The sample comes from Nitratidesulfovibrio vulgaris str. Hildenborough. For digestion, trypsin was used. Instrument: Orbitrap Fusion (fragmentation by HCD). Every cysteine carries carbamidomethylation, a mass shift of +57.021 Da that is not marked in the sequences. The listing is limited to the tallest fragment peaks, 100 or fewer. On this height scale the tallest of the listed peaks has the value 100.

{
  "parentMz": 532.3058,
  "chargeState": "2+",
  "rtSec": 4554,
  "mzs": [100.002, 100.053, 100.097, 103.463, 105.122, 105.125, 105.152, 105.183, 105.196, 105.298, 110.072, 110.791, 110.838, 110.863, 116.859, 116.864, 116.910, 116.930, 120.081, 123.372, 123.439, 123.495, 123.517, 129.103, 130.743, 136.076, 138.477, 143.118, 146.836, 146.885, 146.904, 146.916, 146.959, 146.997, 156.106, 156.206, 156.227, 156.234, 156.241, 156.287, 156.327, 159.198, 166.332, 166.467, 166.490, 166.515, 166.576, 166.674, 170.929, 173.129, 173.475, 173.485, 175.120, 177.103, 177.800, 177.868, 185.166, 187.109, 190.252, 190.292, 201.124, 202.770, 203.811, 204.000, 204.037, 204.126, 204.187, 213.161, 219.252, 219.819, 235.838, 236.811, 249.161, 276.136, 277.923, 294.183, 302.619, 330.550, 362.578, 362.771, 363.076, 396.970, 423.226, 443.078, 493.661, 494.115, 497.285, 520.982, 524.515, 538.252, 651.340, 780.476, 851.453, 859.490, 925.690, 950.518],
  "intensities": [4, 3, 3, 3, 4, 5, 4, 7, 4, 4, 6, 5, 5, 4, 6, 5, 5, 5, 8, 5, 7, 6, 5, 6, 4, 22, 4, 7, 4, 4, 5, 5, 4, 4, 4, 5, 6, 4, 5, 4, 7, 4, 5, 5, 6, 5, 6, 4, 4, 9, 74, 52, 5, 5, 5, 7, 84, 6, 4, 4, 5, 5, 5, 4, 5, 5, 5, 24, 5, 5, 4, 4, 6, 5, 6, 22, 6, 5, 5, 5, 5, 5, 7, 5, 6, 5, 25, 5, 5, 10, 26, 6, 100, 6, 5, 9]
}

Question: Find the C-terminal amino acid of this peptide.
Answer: K = lysine.

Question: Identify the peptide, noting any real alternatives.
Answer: LVSLIDEFK
Reliability: confident
Alternative assignments: -

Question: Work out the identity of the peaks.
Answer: 294.18 is y2, 423.23 is y3, 538.25 is y4, 651.34 is y5, 851.45 is y7, 950.52 is y8, 213.16 is b2, 129.10 is y1-H2O, 185.17 is a2, 120.08 is imm F

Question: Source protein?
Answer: Uncharacterized protein (DVU_1683, Q72BF3), residues 554 to 562.

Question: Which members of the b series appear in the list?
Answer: b2.